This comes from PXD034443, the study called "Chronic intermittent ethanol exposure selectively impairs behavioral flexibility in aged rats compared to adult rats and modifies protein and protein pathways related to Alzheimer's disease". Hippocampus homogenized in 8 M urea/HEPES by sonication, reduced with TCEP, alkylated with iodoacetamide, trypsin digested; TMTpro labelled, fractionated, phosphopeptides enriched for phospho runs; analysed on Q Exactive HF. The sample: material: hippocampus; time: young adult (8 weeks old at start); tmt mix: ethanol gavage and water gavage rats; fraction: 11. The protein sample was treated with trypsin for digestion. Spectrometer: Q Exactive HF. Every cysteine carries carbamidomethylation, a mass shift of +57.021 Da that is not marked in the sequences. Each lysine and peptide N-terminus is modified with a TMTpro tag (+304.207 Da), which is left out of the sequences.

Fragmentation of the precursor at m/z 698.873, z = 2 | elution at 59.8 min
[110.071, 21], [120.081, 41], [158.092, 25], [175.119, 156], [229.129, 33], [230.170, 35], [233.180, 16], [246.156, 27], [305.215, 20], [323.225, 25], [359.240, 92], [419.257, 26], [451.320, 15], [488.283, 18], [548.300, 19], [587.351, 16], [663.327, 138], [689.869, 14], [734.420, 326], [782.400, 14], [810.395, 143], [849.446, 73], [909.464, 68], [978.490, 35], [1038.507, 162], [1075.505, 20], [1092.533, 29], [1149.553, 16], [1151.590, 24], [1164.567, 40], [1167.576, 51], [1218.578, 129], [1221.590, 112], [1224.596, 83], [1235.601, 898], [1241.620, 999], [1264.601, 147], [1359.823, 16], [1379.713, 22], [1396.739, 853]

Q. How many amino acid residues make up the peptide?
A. Length: 9 residues.

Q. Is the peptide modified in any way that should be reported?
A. No, none to report.

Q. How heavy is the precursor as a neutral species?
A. 1395.731 Da, calculated as (m/z − 1.00728) × 2.

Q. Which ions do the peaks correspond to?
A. 175.119 -> y(1) +R | 246.156 -> y(2) +A | 359.240 -> y(3) +I | 488.283 -> y(4) +E | 587.351 -> y(5) +V | 734.420 -> y(6) +F | 849.446 -> y(7) +D | 978.490 -> y(8) +E | 419.257 -> b(1) +N | 548.300 -> b(2) +E | 663.327 -> b(3) +D | 810.395 -> b(4) +F | 909.464 -> b(5) +V | 1038.507 -> b(6) +E | 1151.590 -> b(7) +I | 158.092 -> y(1)-NH3 | 229.129 -> y(2)-NH3 | 782.400 -> a(4) | 689.869 -> precursor-H2O²⁺ | 1396.739 -> precursor | 120.081 -> immonium F | 305.215 -> cleaved tag

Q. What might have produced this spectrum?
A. NEDFVEIAR
ID confidence: 99%

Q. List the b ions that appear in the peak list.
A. b1, b2, b3, b4, b5, b6 and b7.